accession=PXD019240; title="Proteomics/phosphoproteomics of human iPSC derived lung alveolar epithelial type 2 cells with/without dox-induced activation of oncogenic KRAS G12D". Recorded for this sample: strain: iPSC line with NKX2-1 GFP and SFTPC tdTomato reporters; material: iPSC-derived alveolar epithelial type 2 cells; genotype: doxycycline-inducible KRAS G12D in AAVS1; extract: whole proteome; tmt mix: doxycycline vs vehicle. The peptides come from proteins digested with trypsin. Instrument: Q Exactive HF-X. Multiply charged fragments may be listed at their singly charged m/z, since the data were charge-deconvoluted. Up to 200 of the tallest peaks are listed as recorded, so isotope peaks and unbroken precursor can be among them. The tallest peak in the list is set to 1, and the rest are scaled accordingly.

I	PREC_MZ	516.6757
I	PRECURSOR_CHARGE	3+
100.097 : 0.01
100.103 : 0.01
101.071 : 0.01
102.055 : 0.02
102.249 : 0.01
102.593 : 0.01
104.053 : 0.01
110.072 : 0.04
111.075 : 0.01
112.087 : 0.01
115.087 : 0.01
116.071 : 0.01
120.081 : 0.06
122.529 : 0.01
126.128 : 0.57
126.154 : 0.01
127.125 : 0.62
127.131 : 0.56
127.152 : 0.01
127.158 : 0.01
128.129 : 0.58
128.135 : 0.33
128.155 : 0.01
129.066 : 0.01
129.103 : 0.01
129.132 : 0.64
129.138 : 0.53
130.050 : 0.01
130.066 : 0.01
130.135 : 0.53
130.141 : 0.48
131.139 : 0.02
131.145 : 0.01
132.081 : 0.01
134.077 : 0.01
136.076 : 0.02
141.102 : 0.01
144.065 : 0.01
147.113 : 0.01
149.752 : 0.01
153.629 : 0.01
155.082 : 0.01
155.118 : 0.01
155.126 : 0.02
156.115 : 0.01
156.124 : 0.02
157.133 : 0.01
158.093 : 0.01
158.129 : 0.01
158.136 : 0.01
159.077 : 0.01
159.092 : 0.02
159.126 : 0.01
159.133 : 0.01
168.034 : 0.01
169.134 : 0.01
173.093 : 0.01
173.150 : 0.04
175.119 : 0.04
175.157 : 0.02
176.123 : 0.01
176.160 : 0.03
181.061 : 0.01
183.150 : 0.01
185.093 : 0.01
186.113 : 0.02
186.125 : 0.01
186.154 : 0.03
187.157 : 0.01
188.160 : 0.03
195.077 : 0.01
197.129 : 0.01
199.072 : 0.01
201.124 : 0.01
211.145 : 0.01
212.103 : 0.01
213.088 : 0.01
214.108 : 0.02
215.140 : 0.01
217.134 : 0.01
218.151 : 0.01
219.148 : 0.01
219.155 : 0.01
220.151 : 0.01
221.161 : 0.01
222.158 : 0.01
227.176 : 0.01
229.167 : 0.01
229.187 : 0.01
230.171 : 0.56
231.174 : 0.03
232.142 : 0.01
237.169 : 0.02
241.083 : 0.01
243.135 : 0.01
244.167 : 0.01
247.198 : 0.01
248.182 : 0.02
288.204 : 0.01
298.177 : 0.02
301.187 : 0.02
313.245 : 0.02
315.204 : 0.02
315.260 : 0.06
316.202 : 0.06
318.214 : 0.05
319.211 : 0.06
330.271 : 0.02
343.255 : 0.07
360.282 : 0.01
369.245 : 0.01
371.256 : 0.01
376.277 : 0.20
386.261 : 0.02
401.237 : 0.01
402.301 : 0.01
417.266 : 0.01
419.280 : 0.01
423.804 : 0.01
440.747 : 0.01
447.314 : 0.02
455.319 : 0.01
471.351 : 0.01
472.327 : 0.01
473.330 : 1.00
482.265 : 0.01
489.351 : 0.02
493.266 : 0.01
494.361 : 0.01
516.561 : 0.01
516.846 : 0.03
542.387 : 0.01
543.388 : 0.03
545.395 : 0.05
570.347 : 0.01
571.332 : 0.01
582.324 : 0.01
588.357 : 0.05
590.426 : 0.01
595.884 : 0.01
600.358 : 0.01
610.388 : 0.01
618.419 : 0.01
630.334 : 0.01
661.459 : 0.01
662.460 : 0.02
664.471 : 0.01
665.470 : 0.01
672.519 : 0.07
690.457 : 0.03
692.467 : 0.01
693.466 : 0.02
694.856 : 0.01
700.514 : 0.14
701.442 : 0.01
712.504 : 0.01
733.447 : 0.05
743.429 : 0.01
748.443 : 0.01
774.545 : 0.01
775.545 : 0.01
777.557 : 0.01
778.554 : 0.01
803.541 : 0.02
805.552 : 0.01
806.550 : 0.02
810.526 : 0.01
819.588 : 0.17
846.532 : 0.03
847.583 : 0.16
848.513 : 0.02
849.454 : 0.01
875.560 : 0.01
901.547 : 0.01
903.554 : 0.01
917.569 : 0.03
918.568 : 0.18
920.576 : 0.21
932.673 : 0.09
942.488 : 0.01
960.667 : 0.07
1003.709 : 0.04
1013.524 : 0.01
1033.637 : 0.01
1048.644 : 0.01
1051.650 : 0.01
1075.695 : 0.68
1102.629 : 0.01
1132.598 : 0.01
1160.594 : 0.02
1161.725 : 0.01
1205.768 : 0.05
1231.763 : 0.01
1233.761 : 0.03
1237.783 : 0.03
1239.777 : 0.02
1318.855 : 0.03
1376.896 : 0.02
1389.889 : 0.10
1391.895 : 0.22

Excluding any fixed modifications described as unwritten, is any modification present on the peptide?
Yes. The peptide carries the following: a TMT 6/10/11-plex tag on the N-terminus, a TMT 6/10/11-plex tag on K2 and a TMT 6/10/11-plex tag on K7.

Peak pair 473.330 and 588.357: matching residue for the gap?
The separation is 115.027, consistent with aspartate (D) at residue mass 115.027.

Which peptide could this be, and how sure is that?
[TMT6plex]-LK[TMT6plex]FIDPK[TMT6plex]
Match probability: 99%
Also possible: -

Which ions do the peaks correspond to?
y2 473.330, b5 1075.695, tag reporter 129.132, tag reporter 127.125, tag reporter 128.129, tag reporter 126.128, tag reporter 127.131, intact tag 230.171, tag reporter 129.138, tag reporter 130.135, tag reporter 130.141, tag reporter 128.135, y1 376.277, a3 819.588, b3 847.583, b2 700.514, a4 932.673, b1 343.255, b4 960.667, a2 672.519, a1 315.260, imm. F 120.081, int(K[TMT6plex]FID) 733.447, y3 588.357, y6 1205.768, intact tag iso1 231.174, tag reporter 131.139, y5 848.513, y2^2+ 237.169, tag reporter 131.145, b4-17^2+ 472.327, y4 701.442, y2-18 455.319, y3-18 570.347, int(K[TMT6plex]FI) 618.419, y3-17 571.332, int(DP) 213.088, int(DP-28) 185.093

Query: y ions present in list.
y1, y2, y3, y4, y5 and y6.